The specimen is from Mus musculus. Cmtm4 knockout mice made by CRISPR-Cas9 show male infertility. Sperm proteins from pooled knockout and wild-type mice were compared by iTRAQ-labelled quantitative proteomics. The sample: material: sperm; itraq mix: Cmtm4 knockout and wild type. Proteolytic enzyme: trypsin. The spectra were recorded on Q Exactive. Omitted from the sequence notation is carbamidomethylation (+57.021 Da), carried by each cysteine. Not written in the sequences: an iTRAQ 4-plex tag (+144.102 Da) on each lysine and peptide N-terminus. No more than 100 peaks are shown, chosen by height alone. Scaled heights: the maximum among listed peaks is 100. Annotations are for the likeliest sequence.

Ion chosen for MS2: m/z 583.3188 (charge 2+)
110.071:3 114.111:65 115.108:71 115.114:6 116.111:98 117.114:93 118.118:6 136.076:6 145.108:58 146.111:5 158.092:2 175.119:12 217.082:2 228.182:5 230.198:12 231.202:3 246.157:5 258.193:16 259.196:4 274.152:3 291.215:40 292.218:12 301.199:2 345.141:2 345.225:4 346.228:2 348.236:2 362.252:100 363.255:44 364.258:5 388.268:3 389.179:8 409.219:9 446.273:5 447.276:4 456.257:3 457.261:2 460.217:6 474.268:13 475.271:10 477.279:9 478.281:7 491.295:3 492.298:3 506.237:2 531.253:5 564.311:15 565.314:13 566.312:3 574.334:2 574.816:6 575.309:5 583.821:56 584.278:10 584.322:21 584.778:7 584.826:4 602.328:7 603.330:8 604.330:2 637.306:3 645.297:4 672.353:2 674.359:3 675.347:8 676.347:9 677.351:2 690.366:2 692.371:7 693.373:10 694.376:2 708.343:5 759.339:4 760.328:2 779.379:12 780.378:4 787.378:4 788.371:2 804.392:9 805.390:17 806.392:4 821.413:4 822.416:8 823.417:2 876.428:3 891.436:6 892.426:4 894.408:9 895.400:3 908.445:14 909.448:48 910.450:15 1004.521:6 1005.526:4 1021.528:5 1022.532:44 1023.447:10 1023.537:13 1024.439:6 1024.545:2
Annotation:
| m/z | ion |
|---|---|
| 291.22 | y1 +K |
| 362.25 | y2 +A |
| 477.28 | y3 +D |
| 564.31 | y4 +S |
| 692.37 | y5 +Q |
| 821.41 | y6 +E |
| 908.45 | y7 +S |
| 258.19 | b1 +I |
| 345.23 | b2 +S |
| 474.27 | b3 +E |
| 602.33 | b4 +Q |
| 804.39 | b6 +SD |
| 674.36 | y5-H2O |
| 675.35 | y5-NH3 |
| 456.26 | b3-H2O |
| 230.20 | a1 |
| 446.27 | a3 |
| 574.33 | a4 |
| 217.08 | internal SE |
| 345.14 | internal SEQ |
| 145.11 | intact tag |
| 114.11 | tag reporter |
| 115.11 | tag reporter |
| 115.11 | tag reporter |
| 116.11 | tag reporter |
| 117.11 | tag reporter |
| 118.12 | tag reporter 13C |
| 146.11 | intact tag 13C |
| 231.20 | a1 13C |
| 259.20 | b1 13C |
| 292.22 | y1 13C |
| 346.23 | b2 13C |
| 363.26 | y2 13C |
| 364.26 | y2 13C2 |
ID: ISEQSDAK
Confidence: very high
Elemental formula: C43[13C]6H84N12[15N]2O18; Precursor error: +0.0 ppm; Matched intensity: 59%; Protein match: ATP synthase F(1) complex subunit alpha, mitochondrial (Atp5f1a, Q03265); Position in protein: 532-539; Neutral mass: 1164.623 Da